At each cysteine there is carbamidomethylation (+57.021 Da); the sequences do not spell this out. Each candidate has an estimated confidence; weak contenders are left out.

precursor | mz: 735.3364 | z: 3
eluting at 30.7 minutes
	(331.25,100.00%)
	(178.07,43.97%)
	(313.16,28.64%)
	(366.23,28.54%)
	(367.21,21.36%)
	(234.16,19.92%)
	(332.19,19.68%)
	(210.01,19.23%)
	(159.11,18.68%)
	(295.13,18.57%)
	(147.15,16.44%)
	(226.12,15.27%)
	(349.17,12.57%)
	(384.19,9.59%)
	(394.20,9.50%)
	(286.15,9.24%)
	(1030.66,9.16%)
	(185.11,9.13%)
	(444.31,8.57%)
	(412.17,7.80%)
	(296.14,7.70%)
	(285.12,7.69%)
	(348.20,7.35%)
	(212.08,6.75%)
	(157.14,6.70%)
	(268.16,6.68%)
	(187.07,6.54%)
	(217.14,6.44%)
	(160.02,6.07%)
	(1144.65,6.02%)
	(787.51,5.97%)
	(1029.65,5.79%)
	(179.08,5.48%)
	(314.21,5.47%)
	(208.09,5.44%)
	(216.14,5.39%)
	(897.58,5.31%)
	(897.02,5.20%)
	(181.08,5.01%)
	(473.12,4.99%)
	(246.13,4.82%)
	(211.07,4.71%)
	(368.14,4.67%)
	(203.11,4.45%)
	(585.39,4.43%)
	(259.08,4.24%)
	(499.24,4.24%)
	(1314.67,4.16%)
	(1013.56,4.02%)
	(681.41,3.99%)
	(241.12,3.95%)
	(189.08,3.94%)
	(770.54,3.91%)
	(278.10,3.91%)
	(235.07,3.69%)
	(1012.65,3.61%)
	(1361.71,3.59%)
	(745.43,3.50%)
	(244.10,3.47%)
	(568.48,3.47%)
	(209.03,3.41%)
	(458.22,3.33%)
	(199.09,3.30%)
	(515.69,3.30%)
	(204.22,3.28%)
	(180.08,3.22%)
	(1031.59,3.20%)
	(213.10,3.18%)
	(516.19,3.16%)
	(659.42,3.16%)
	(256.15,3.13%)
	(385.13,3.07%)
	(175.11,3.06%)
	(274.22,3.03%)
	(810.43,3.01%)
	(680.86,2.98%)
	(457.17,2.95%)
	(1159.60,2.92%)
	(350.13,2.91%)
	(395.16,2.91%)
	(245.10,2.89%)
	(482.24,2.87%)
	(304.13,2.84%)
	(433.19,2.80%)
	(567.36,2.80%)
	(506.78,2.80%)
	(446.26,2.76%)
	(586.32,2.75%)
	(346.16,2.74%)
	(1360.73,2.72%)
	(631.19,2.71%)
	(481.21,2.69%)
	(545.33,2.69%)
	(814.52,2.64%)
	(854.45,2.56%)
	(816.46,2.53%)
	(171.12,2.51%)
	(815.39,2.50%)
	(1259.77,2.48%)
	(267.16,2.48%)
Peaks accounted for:
147.15 → y1
208.09 → b2-H2O
216.14 → y2-H2O
217.14 → y2-NH3
226.12 → b2
234.16 → y2
285.12 → a3
295.13 → b3-H2O
313.16 → b3
331.25 → y3
384.19 → a4
394.20 → b4-H2O
412.17 → b4
444.31 → y4
481.21 → b5-H2O
482.24 → b5-NH3
499.24 → b5
545.33 → y5
659.42 → y6
680.86 → y12^2
745.43 → y13^2
787.51 → y7
897.02 → y16^2
1029.65 → y9
1144.65 → y10
1259.77 → y11
1360.73 → y12
Ranked matches:
1) (pyro)-QNSVSSEETDDNKQNTLPSK [99%]
Modified residues: cyclisation to pyroglutamate on the N-terminus; Chemical formula: C88H142N26O40; Mass error: -0.1 ppm; Matched intensity: 42%; Backbone bonds with an ion: 16 of 19; Residues the ladder does not order: Q1-N2, S6-E7, N12-K13

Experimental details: Cleaved with trypsin. Fragmentation used: HCD. MS2 resolution: low (0.5 m/z tolerance).